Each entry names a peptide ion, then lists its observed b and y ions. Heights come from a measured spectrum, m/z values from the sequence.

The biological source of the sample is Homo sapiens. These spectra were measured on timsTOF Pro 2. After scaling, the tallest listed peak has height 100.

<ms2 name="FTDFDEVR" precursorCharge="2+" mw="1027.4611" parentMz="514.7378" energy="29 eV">
<mass>274.187 364.150 403.230 518.257 665.325 755.288 780.352 881.400</mass>
<intensity>27 6 32 37 70 18 100 88</intensity>
<ann>"y2" "b3" "y3" "y4" "y5" "b6" "y6" "y7"</ann>
</ms2>

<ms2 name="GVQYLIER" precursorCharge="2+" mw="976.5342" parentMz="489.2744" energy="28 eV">
<mass>304.162 417.246 448.219 530.330 561.303 693.393 821.452</mass>
<intensity>34 17 25 29 38 100 53</intensity>
<ann>"y2" "y3" "b4" "y4" "b5" "y5" "y6"</ann>
</ms2>

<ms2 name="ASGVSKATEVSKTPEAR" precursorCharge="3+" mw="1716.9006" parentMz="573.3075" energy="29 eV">
<mass>246.156 315.166 394.717 402.198 444.251 472.251 509.264 573.299 573.312 594.815 601.330 623.836 658.862 701.394 702.378 736.883 772.402 780.423 788.426 823.939 831.421 887.495 930.489 1017.521 1117.585 1188.622</mass>
<intensity>24 24 13 14 10 22 20 24 100 12 29 15 35 6 33 3 13 12 24 21 19 10 9 13 19 9</intensity>
<ann>"y2" "b4" "y7^2+" "b5" "y8^2+" "y4" "b11^2+" "y5" "b12^2+" "y11^2+" "b7" "b13^2+" "y12^2+" "y6" "b8" "b15^2+" "b16^2+" "y15^2+" "y7" "y16^2+" "b9" "y8" "b10" "b11" "y10" "y11"</ann>
</ms2>

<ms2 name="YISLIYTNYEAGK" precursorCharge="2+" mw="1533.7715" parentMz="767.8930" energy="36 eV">
<mass>275.171 277.155 364.187 404.214 477.271 567.277 590.355 681.320 753.418 782.368 854.466 945.431 968.509 1058.515 1131.572 1171.599 1258.631 1260.615 1331.652</mass>
<intensity>19 87 24 12 40 11 12 13 26 64 16 100 15 81 4 21 48 12 15</intensity>
<ann>"y3" "b2" "b3" "y4" "b4" "y5" "b5" "y6" "b6" "y7" "b7" "y8" "b8" "y9" "b9" "y10" "y11" "b10" "b11"</ann>
</ms2>

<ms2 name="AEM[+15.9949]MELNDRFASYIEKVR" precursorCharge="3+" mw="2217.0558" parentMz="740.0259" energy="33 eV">
<mass>348.122 402.282 479.163 483.274 531.325 553.734 556.809 608.205 627.268 634.859 644.409 662.787 692.373 721.290 749.394 805.936 807.472 870.457 894.504 935.978 965.541 1009.495 1022.479 1074.017 1106.460 1112.610</mass>
<intensity>38 25 14 30 22 50 16 40 38 32 41 19 32 29 45 52 25 41 32 100 14 86 9 43 10 5</intensity>
<ann>"b3" "y3" "b4" "y8^2+" "y4" "b9^2+" "y9^2+" "b5" "b10^2+" "y10^2+" "y5" "b11^2+" "y11^2+" "b6" "y12^2+" "y13^2+" "y6" "y14^2+" "y7" "y15^2+" "y8" "y16^2+" "b17^2+" "y17^2+" "b9" "y9"</ann>
</ms2>

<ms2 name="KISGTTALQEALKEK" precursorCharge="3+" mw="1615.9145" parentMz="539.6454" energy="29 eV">
<mass>276.155 294.689 329.218 330.190 359.211 404.250 423.240 450.761 479.782 487.287 515.282 515.301 517.334 565.824 588.335 588.372 607.343 616.348 644.859 659.372 671.390 688.375 717.414 735.912 744.917 772.456 845.473 900.515 958.557 1029.557 1029.594 1130.642 1288.711</mass>
<intensity>33 39 34 39 35 16 32 37 48 7 24 23 30 19 48 22 21 27 17 96 16 92 100 21 19 72 45 8 40 9 12 31 19</intensity>
<ann>"y2" "y5^2+" "b3" "b7^2+" "y6^2+" "y3" "y7^2+" "b9^2+" "y8^2+" "b5" "b10^2+" "y9^2+" "y4" "y10^2+" "b6" "y5" "b12^2+" "y11^2+" "y12^2+" "b7" "b13^2+" "y13^2+" "y6" "b14^2+" "y14^2+" "b8" "y7" "b9" "y8" "b10" "y9" "y10" "y12"</ann>
</ms2>

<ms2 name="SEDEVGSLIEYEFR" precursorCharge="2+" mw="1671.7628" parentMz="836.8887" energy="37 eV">
<mass>322.187 332.109 451.230 461.151 560.220 614.293 617.241 704.273 743.336 817.357 856.420 930.441 969.504 1056.536 1113.557 1212.626 1222.547</mass>
<intensity>54 65 70 96 75 52 70 65 100 48 81 47 87 21 23 19 47</intensity>
<ann>"y2" "b3" "y3" "b4" "b5" "y4" "b6" "b7" "y5" "b8" "y6" "b9" "y7" "y8" "y9" "y10" "b11"</ann>
</ms2>

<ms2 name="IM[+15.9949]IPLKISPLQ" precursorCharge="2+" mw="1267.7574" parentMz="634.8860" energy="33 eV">
<mass>261.127 357.213 374.211 444.245 471.264 557.329 584.348 685.424 712.443 798.508 825.527 895.561 912.559 1008.645 1009.611 1122.696 1155.681</mass>
<intensity>60 16 39 29 20 18 9 7 17 9 22 100 51 44 16 16 14</intensity>
<ann>"b2" "y3" "b3" "y4" "b4" "y5" "b5" "y6" "b6" "y7" "b7" "y8" "b8" "y9" "b9" "b10" "y10"</ann>
</ms2>

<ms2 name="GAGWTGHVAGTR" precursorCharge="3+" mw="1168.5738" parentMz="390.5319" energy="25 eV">
<mass>320.680 333.188 349.191 399.714 404.225 503.294 521.265 556.783 640.353 667.295 697.374 798.422</mass>
<intensity>86 98 55 86 100 86 45 77 51 27 62 36</intensity>
<ann>"y6^2+" "y3" "y7^2+" "y8^2+" "y4" "y5" "y10^2+" "y11^2+" "y6" "b7" "y7" "y8"</ann>
</ms2>

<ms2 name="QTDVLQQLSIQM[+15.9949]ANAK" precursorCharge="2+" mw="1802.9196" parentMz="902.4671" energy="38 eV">
<mass>332.193 345.140 403.230 444.209 550.265 557.293 678.324 685.352 791.408 813.410 878.440 926.494 991.524 1013.526 1119.583 1247.641 1360.725 1574.821</mass>
<intensity>48 45 30 32 39 26 28 8 100 31 54 22 54 14 42 18 8 31</intensity>
<ann>"y3" "b3" "y4" "b4" "y5" "b5" "y6" "b6" "y7" "b7" "y8" "b8" "y9" "b9" "y10" "y11" "y12" "y14"</ann>
</ms2>

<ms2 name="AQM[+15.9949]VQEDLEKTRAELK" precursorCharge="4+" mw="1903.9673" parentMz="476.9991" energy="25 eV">
<mass>260.197 347.138 423.264 446.207 487.785 544.327 574.265 601.841 666.362 717.425 730.391 779.925 818.335 845.520 853.443 931.419 974.563 1188.557</mass>
<intensity>17 45 34 34 23 38 20 34 100 5 69 29 14 19 15 20 16 10</intensity>
<ann>"y2" "b3" "y7^2+" "b4" "y8^2+" "y9^2+" "b5" "y10^2+" "y11^2+" "y6" "y12^2+" "y13^2+" "b7" "y7" "y14^2+" "b8" "y8" "b10"</ann>
</ms2>

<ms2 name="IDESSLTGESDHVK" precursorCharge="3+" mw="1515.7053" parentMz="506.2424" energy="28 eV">
<mass>229.118 358.161 383.240 386.185 436.709 445.193 493.251 498.267 532.225 536.767 580.283 585.299 644.804 645.309 702.318 714.342 746.357 771.363 803.378 872.411 985.495 1072.527 1159.559</mass>
<intensity>25 7 31 17 15 14 17 15 12 15 13 61 19 23 30 23 10 97 14 100 35 15 26</intensity>
<ann>"b2" "b3" "y3" "y7^2+" "y8^2+" "b4" "y9^2+" "y4" "b5" "y10^2+" "y11^2+" "y5" "y12^2+" "b6" "y13^2+" "y6" "b7" "y7" "b8" "y8" "y9" "y10" "y11"</ann>
</ms2>

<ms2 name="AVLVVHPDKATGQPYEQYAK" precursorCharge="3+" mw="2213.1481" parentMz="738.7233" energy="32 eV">
<mass>284.197 383.265 449.719 482.334 509.272 566.330 619.393 628.301 638.314 658.870 692.349 707.396 716.445 798.389 801.378 831.472 866.918 898.430 916.452 917.478 965.987 999.010 1022.529 1026.489 1034.529 1083.510 1184.558 1255.595 1316.732 1595.770</mass>
<intensity>42 46 100 57 86 36 48 39 41 80 59 60 64 65 37 9 81 8 42 68 27 63 32 38 69 50 38 19 31 8</intensity>
<ann>"b3" "b4" "y7^2+" "b5" "y4" "b11^2+" "b6" "y11^2+" "y5" "b13^2+" "y12^2+" "b14^2+" "b7" "y14^2+" "y6" "b8" "y15^2+" "y7" "y16^2+" "b17^2+" "y17^2+" "b18^2+" "y18^2+" "y8" "b19^2+" "y9" "y10" "y11" "b13" "y14"</ann>
</ms2>